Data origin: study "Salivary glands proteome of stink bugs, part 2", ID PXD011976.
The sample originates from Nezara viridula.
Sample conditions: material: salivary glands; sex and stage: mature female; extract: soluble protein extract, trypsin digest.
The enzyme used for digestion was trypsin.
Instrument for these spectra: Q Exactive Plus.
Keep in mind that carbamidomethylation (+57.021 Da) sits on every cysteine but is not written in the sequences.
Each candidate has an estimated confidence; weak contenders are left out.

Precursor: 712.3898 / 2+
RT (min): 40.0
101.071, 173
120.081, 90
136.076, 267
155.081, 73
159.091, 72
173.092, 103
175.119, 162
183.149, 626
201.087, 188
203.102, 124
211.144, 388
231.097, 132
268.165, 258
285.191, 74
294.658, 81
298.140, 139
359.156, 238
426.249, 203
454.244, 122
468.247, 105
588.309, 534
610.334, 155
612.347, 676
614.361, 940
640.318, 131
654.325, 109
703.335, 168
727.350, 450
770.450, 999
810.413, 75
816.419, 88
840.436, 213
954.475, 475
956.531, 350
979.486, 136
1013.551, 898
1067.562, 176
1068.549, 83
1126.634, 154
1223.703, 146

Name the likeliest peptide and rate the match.
AEPLGWGVPTIQR
Certainty: 0.99

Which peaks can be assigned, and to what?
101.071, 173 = immonium Q
120.081, 90 = unassigned
136.076, 267 = unassigned
155.081, 73 = unassigned
159.091, 72 = immonium W
173.092, 103 = a_2
175.119, 162 = y_1
183.149, 626 = internal PL-CO
201.087, 188 = b_2
203.102, 124 = unassigned
211.144, 388 = internal PL
231.097, 132 = unassigned
268.165, 258 = internal PLG
285.191, 74 = unassigned
294.658, 81 = unassigned
298.140, 139 = b_3
359.156, 238 = unassigned
426.249, 203 = unassigned
454.244, 122 = internal PLGW
468.247, 105 = b_5
588.309, 534 = unassigned
610.334, 155 = internal PLGWGV
612.347, 676 = y_11++
614.361, 940 = y_5
640.318, 131 = unassigned
654.325, 109 = b_6
703.335, 168 = unassigned
727.350, 450 = unassigned
770.450, 999 = y_7
810.413, 75 = b_8
816.419, 88 = unassigned
840.436, 213 = unassigned
954.475, 475 = unassigned
956.531, 350 = y_8
979.486, 136 = unassigned
1013.551, 898 = y_9
1067.562, 176 = unassigned
1068.549, 83 = unassigned
1126.634, 154 = y_10
1223.703, 146 = unassigned
Looks chimeric with: TEQINISGNFFR/2 at m/z 713.36, with b_2 231.097, b_3 359.156, y_5 640.318, y_6 727.350, y_7 840.436, y_8 954.475, y_9 1067.562